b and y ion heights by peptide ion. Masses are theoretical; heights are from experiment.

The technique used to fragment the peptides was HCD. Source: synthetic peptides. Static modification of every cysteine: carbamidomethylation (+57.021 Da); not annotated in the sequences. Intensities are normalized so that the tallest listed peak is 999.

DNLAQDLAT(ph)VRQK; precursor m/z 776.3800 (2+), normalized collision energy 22
1. 1277.589; 140 = b11+
2. 1209.599; 170 = y10+
3. 1138.562; 160 = y9+
4. 1121.487; 310 = b10+
5. 1010.503; 320 = y8+
6. 895.476; 300 = y7+
7. 841.405; 180 = b8+
8. 782.392; 290 = y6+
9. 770.368; 210 = b7+
10. 718.867; 999 = y12++
11. 711.355; 320 = y5+
12. 661.845; 190 = y11++
13. 657.284; 240 = b6+
14. 605.303; 240 = y10++
15. 569.784; 100 = y9++
16. 542.257; 130 = b5+
17. 530.341; 330 = y4+
18. 431.272; 979 = y3+
19. 414.198; 310 = b4+
20. 343.161; 230 = b3+
21. 275.171; 120 = y2+
22. 230.077; 200 = b2+
23. 147.113; 80 = y1+

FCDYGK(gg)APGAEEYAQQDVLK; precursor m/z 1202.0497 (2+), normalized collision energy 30
1. 1817.903; 30 = y16+
2. 1518.743; 300 = y14+
3. 1447.706; 999 = y13+
4. 1350.654; 80 = y12+
5. 1293.632; 40 = y11+
6. 1222.595; 100 = y10+
7. 1181.504; 20 = b10+
8. 1093.552; 80 = y9+
9. 990.987; 40 = y17++
10. 964.510; 110 = y8+
11. 956.393; 440 = b7+
12. 909.455; 30 = y16++
13. 885.356; 250 = b6+
14. 801.446; 110 = y7+
15. 759.875; 30 = y14++
16. 730.409; 60 = y6+
17. 724.357; 30 = y13++
18. 643.218; 50 = b5+
19. 602.351; 60 = y5+
20. 586.197; 60 = b4+
21. 474.292; 40 = y4+
22. 423.133; 250 = b3+
23. 359.265; 30 = y3+
24. 308.106; 90 = b2+
25. 260.197; 40 = y2+
26. 147.113; 10 = y1+

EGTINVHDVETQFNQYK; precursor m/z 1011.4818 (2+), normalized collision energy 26
1. 1875.851; 30 = b16+
2. 1712.787; 90 = b15+
3. 1621.760; 180 = y13+
4. 1584.729; 100 = b14+
5. 1507.718; 180 = y12+
6. 1470.686; 110 = b13+
7. 1408.649; 999 = y11+
8. 1323.618; 130 = b12+
9. 1271.590; 539 = y10+
10. 1195.559; 90 = b11+
11. 1156.563; 320 = y9+
12. 1094.511; 210 = b10+
13. 1057.495; 380 = y8+
14. 965.469; 260 = b9+
15. 946.961; 200 = y16++
16. 938.429; 120 = b16++
17. 928.452; 290 = y7+
18. 918.450; 130 = y15++
19. 867.926; 220 = y14++
20. 866.400; 230 = b8+
21. 856.897; 200 = b15++
22. 827.405; 120 = y6+
23. 811.384; 420 = y13++
24. 792.868; 80 = b14++
25. 754.362; 100 = y12++
26. 751.373; 310 = b7+
27. 735.847; 30 = b13++
28. 704.828; 240 = y11++
29. 699.346; 240 = y5+
30. 662.312; 70 = b12++
31. 614.314; 200 = b6+
32. 598.283; 20 = b11++
33. 552.278; 260 = y4+
34. 515.246; 130 = b5+
35. 438.235; 140 = y3+
36. 401.203; 50 = b4+
37. 310.176; 320 = y2+
38. 288.119; 170 = b3+
39. 147.113; 70 = y1+

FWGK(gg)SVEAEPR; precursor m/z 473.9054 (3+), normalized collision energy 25
1. 819.415; 150 = b6+
2. 787.394; 330 = y7+
3. 700.362; 150 = y6+
4. 636.820; 250 = y10++
5. 633.314; 80 = b4+
6. 601.294; 999 = y5+
7. 543.781; 420 = y9++
8. 472.251; 659 = y4+
9. 401.214; 200 = y3+
10. 334.155; 400 = b2+
11. 272.172; 440 = y2+
12. 175.119; 90 = y1+

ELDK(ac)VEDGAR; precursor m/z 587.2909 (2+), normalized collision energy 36
1. 1044.532; 50 = y9+
2. 931.448; 509 = y8+
3. 816.421; 330 = y7+
4. 646.315; 999 = y6+
5. 547.247; 999 = y5+
6. 528.266; 20 = b4+
7. 522.770; 10 = y9++
8. 418.204; 340 = y4+
9. 408.714; 40 = y7++
10. 303.178; 809 = y3+
11. 243.134; 50 = b2+
12. 175.119; 220 = y1+